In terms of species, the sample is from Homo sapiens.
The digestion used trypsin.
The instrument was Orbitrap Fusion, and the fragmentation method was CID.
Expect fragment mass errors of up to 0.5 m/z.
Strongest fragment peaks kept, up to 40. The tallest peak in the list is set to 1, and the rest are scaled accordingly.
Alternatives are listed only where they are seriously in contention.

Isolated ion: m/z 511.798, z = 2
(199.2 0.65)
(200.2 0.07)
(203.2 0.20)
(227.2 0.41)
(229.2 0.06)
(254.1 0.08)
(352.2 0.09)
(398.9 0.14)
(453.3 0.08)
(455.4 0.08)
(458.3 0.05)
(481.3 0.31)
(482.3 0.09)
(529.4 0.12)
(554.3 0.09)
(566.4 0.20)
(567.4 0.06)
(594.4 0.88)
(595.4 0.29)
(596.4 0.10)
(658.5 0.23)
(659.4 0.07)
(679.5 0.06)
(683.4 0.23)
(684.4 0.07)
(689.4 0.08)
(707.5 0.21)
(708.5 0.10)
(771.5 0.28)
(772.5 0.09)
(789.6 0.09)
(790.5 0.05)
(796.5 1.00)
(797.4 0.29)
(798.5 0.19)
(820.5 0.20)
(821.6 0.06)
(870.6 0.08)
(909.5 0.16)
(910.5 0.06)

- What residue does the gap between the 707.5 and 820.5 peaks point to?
  The spacing of 113.0 matches leucine or isoleucine (L/I), whose residue mass is 113.1.

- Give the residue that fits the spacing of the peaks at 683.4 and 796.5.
  The gap is 113.1, which matches leucine or isoleucine (L/I), residue mass 113.1.

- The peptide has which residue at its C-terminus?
  Serine (S).

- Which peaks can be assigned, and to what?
  203.2: y2 +PS, 453.3: y4 +HL, 554.3: y5 +T, 683.4: y6 +E, 796.5: y7 +L, 398.9: y7++, 909.5: y8 +L, 455.4: y8++, 227.2: b2 +LL, 707.5: b6, 820.5: b7 +L, 689.4: b6-H2O, 199.2: a2, 679.5: a6, 684.4: y6 isotope, 708.5: b6 isotope, 797.4: y7 isotope, 821.6: b7 isotope, 910.5: y8 isotope

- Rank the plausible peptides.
  LLLETHLPS (99%)